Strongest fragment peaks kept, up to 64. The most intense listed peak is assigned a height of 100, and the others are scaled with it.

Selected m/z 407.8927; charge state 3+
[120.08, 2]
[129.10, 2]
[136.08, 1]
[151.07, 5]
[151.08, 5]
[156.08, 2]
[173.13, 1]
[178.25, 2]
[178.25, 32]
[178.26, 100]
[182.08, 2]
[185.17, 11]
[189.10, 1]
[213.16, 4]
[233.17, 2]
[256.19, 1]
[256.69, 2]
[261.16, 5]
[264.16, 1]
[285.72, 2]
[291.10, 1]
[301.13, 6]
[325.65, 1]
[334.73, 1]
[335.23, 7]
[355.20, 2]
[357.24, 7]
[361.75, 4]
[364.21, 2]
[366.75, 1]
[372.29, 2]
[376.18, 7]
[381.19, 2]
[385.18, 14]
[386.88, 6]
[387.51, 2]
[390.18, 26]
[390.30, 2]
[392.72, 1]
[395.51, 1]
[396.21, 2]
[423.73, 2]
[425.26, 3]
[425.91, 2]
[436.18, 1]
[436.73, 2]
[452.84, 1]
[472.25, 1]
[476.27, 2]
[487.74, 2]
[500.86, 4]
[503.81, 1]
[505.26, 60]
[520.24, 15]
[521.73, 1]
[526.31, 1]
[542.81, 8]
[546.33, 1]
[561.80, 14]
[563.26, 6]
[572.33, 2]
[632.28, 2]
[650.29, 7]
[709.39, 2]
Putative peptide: VLYHHFIRH
How sure: 0.99
PTMs: none | Elemental formula: C59H84N18O11 | Theoretical neutral mass: 1220.6567 Da | Precursor mass error: -0.3 ppm | Intensity explained: 25% | Bonds covered: 7 of 8 | Neutral mass: 1220.656 Da | Order not fixed by the main ion series: I7-R8
Explained peaks: 505.26 y7^2+, 561.80 y8^2+, 185.17 a2, 213.16 b2, 425.26 y3, 572.33 y4, 355.20 y5^2+, 709.39 y5, 156.08 y1, 120.08 F immonium, 423.73 y6^2+, 136.08 Y immonium

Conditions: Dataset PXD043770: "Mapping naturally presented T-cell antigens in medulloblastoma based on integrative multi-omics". This one is from Homo sapiens. Conditions of this sample: material: brain tumor tissue; clinical group: medulloblastoma; extract: HLA class I immunoprecipitation (W6/32). No digest: the peptides were measured without adding a protease. Fragmentation was carried out by CID, with Orbitrap Fusion Lumos as the instrument.